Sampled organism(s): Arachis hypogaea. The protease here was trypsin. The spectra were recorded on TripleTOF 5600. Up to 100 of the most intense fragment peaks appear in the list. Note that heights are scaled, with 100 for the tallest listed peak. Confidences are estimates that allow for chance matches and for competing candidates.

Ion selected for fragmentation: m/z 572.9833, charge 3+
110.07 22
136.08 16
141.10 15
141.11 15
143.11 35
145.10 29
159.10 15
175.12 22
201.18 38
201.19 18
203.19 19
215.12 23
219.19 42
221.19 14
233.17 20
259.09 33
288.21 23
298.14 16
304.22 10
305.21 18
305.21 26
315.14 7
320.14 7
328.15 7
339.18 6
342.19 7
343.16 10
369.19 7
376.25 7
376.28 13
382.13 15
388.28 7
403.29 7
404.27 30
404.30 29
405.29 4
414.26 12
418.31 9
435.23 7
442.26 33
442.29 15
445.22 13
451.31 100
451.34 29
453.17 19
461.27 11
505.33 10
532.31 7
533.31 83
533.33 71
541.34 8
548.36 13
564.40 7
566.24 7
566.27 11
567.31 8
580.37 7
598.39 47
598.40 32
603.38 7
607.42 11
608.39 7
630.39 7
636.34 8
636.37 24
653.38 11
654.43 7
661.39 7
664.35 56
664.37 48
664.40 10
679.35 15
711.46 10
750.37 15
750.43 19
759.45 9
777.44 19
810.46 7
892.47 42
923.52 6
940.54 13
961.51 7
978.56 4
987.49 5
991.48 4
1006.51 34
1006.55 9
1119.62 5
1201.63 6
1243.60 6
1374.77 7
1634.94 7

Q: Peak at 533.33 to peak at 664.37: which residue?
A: The peaks are 131.04 apart, matching methionine (M) with residue mass 131.04.

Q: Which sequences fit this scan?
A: [iTRAQ8plex]-VEMIDNLFK[iTRAQ8plex]
Estimated probability: 99%

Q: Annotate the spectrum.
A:
mz,ion
451.31,y1
533.33,b2
664.37,b3
598.39,y2
892.47,b5
1006.51,b6
305.21,tag ion
636.37,a3
777.44,b4
940.54,y5
505.33,a2
711.46,y3
343.16,internal IDN
567.31,prec-NH3+++
923.52,y5-NH3
1119.62,b7

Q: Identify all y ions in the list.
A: y1, y2, y3 and y5.